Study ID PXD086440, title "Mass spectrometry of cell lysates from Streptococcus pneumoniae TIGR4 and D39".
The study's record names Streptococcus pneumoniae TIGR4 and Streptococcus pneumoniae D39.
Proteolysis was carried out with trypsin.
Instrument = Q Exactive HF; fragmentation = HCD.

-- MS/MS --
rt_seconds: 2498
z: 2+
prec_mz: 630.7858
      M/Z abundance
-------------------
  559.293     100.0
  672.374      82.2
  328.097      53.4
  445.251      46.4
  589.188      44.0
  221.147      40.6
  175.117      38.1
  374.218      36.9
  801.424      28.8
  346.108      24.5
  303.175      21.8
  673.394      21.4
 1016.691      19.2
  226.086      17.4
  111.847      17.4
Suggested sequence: [Gln->pyro-Glu]-QSM[Oxidation]NEINAAQR, 99%
Modifications: cyclisation to pyroglutamate on the N-terminus and oxidation on M3 | Formula: C49H81N17O20S | Calculated monoisotopic mass: 1259.5564 Da | Share of listed intensity explained: 80% | Bonds covered: 8 of 10 | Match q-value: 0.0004 | Protein's organism: Streptococcus pneumoniae | Observed mass: 1259.557 Da | Order not fixed by the main ion series: Q1-M3
What each peak is: {"y5": 559.293, "y6": 672.374, "b3-H2O": 328.097, "y4": 445.251, "b5": 589.188, "y1": 175.117, "y3": 374.218, "y7": 801.424, "b3": 346.108, "y2": 303.175}